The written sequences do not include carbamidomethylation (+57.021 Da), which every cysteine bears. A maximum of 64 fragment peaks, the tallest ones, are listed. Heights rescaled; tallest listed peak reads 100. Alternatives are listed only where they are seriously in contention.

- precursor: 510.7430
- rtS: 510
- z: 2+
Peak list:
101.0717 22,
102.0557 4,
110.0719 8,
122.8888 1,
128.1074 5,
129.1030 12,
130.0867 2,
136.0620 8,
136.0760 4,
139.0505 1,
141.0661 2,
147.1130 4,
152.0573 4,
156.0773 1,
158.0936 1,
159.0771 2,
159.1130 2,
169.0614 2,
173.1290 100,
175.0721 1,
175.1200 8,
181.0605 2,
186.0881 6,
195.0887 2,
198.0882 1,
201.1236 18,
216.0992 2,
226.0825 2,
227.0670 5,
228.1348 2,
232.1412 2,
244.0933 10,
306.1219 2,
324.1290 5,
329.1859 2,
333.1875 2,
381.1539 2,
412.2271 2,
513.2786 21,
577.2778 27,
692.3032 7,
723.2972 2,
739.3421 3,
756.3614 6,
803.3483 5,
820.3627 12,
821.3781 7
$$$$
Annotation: 175.1200 = y1 | 232.1412 = y2 | 333.1875 = y3 | 577.2778 = y5 | 692.3032 = y6 | 820.3627 = y7 | 201.1236 = b2 | 329.1859 = b3 | 158.0936 = y1-NH3 | 513.2786 = y5-CH4SO | 756.3614 = y7-CH4SO | 173.1290 = a2 | 141.0661 = int(TG-H2O) | 159.0771 = int(TG) | 216.0992 = int(QD-CO) | 228.1348 = int(VQ) | 244.0933 = int(QD) | 101.0717 = Imm-Q
What it could be:
1) TVQDPM[Oxidation]TGR, near certain
Modifications: oxidation on M6
Calculated mass: 1019.4706 Da
Precursor mass error: +0.8 ppm
Share of listed intensity explained: 70%
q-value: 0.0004
From protein: Ribosome biogenesis protein BOP1 (BOP1, Q14137)
Position in protein: 184-192

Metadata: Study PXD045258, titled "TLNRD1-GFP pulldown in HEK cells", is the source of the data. Taxonomy: Homo sapiens. Sample conditions: strain: HEK293T; material: cell lysate; genotype: transient expression of GFP; treatment: GFP bait (control); medium: DMEM with 10% fetal bovine serum; extract: GFP-Trap pulldown. The proteins underwent trypsin digestion. Fragmentation by HCD; spectra measured on Orbitrap Fusion Lumos.